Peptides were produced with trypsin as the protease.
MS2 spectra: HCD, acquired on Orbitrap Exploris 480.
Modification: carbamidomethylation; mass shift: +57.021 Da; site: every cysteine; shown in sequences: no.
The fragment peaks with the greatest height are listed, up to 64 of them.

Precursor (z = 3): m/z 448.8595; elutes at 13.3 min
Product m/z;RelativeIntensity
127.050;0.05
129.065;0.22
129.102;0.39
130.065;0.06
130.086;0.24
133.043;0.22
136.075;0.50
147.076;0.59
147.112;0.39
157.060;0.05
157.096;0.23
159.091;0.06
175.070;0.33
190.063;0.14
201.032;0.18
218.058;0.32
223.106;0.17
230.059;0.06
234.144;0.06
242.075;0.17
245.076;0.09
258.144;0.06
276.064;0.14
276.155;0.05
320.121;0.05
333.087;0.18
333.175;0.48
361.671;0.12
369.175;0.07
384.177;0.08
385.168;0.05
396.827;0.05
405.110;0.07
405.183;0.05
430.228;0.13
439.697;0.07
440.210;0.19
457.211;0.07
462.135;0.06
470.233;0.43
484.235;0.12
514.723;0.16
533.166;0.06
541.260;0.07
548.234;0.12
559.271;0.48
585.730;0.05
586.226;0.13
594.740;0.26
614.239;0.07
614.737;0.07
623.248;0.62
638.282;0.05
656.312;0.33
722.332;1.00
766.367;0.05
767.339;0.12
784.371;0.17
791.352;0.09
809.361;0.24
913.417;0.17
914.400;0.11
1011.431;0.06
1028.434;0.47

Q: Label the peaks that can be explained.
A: 129.102 -> a2 | 130.086 -> y1-NH3 | 133.043 -> imm(C(cam)) | 147.112 -> y1 | 157.096 -> b2 | 159.091 -> imm(W) | 190.063 -> int GC-CO | 218.058 -> int GC | 245.076 -> int DE | 258.144 -> y2-H2O | 276.064 -> int CD | 276.155 -> y2 | 333.087 -> int GCD | 333.175 -> y3 | 384.177 -> y6-NH3 2+ | 396.827 -> y9 3+ | 457.211 -> y7 2+ | 470.233 -> y4 | 514.723 -> y8 2+ | 533.166 -> int CDEQ | 585.730 -> y9-H2O 2+ | 586.226 -> y9-NH3 2+ | 594.740 -> y9 2+ | 614.239 -> y10-H2O 2+ | 614.737 -> y10-NH3 2+ | 623.248 -> y10 2+ | 656.312 -> y5 | 766.367 -> y6-H2O | 767.339 -> y6-NH3 | 784.371 -> y6 | 913.417 -> y7 | 1028.434 -> y8

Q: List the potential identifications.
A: VGCDEQWHGEK
Match probability: 99%
Also possible: nothing close